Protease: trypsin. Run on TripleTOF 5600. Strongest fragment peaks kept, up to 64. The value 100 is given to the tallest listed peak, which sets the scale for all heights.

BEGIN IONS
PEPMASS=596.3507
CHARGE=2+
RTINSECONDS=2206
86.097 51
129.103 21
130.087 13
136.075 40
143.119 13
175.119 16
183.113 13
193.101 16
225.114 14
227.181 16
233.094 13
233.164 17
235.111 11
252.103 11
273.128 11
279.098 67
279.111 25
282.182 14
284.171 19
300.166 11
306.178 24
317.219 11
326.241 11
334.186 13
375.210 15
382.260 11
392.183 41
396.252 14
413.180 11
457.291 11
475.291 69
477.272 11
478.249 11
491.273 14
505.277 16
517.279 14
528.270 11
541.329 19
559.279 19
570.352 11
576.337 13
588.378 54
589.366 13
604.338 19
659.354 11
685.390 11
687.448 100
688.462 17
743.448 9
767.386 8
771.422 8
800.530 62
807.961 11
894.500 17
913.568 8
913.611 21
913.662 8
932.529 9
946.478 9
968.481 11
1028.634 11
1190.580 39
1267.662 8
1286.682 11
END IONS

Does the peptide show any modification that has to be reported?
The answer is no.

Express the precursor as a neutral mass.
Multiplying (m/z − 1.00728) by 2 gives a neutral mass of 1190.687 Da.

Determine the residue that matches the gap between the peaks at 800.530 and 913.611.
Taking the difference yields 113.081, in agreement with leucine or isoleucine (L/I), residue mass 113.084.

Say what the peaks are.
- 317.219: y3
- 475.291: y5
- 588.378: y6
- 687.448: y7
- 800.530: y8
- 913.611: y9
- 1028.634: y10
- 279.098: b2
- 392.183: b3
- 604.338: b5
- 129.103: y1-H2O
- 130.087: y1-NH3
- 570.352: y6-H2O
- 86.097: imm(L/I)
- 136.075: imm(Y)

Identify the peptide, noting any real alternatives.
1. YDIIVLGTGLK 0.99

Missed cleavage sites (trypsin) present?
No missed cleavages.

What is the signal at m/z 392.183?
The ion b3 gives the peak at m/z 392.183; it corresponds to the first 3 residues (YDI), charge 1+.

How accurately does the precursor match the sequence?
Error -3.5 ppm vs. calculated m/z 596.3528.

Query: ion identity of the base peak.
The ion at m/z 687.448 is y7, corresponding to the last 7 residues (VLGTGLK), charge 1+.